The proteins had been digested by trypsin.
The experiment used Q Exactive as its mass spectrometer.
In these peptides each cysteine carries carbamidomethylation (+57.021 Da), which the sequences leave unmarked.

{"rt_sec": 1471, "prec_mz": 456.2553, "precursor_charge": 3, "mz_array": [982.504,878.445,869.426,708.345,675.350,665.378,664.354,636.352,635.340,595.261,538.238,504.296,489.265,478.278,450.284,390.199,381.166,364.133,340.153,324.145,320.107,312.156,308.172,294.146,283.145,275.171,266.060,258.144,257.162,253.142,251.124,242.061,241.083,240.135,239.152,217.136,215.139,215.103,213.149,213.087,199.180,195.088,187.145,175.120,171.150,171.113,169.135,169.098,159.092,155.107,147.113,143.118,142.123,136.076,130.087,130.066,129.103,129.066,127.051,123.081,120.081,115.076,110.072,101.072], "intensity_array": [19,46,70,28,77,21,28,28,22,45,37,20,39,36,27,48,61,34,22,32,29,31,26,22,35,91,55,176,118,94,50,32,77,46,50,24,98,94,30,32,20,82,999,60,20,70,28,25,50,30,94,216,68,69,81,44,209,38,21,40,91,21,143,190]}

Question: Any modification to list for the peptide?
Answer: Modifications to report: none.

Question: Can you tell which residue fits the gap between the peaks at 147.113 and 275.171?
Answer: With a residue mass of 128.059, glutamine (Q) matches the gap of 128.058.

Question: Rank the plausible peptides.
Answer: TIGLIGHWVDQK
Confidence: very high

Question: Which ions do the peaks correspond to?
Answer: 101.072 -> imm Q | 110.072 -> imm H | 129.103 -> y1-H2O | 130.087 -> y1-NH3 | 143.118 -> int. IG-CO | 147.113 -> y1 | 159.092 -> imm W | 171.113 -> int. IG | 187.145 -> a2 | 195.088 -> int. GH | 215.103 -> int. VD | 215.139 -> b2 | 257.162 -> y2-H2O | 258.144 -> y2-NH3 | 275.171 -> y2 | 308.172 -> int. IGH | 324.145 -> int. HW | 381.166 -> int. GHW | 390.199 -> y3 | 489.265 -> y4 | 538.238 -> int. HWVD | 675.350 -> y5 | 869.426 -> y7 | 982.504 -> y8